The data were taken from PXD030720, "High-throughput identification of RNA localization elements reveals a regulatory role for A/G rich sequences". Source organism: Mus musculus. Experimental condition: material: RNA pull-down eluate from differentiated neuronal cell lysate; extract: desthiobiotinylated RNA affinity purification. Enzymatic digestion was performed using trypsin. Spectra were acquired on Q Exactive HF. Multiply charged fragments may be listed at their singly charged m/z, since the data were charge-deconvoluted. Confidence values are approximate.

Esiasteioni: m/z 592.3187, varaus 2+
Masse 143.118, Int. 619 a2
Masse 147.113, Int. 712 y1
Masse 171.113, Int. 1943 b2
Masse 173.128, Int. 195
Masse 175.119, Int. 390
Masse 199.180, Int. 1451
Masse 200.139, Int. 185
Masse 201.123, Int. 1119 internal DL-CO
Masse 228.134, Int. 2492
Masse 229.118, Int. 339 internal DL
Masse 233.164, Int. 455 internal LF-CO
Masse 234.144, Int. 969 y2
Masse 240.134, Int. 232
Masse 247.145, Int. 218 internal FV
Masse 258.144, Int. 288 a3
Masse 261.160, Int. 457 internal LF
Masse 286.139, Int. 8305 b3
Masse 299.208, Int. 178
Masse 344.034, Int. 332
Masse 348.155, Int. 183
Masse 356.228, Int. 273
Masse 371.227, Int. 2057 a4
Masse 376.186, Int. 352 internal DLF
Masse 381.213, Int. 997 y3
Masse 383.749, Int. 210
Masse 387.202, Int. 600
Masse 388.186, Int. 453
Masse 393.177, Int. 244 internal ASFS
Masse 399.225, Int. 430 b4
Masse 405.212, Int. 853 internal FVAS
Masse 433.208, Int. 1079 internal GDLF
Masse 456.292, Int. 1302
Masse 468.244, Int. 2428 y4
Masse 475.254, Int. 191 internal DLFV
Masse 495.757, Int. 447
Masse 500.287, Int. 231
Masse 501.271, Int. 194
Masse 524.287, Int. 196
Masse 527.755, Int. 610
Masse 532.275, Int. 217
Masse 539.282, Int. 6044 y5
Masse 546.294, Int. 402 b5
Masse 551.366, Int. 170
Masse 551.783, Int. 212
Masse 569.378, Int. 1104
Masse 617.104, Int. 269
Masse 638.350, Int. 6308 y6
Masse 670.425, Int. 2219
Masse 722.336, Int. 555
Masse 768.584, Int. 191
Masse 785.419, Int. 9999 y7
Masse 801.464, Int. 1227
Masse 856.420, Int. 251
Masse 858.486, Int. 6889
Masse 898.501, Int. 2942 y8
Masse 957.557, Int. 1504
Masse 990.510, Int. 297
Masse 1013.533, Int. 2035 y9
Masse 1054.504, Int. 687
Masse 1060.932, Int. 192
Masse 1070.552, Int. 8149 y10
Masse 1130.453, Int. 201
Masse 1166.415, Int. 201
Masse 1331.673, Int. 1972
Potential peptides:
  IGDLFVASFSK (0.99)
Mods: none
Monoisotopic mass: 1182.6285 Da
Precursor mass error: -4.8 ppm
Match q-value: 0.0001
Organism: Mus musculus
Neutral mass: 1182.623 Da
Residues whose order the peaks leave open: none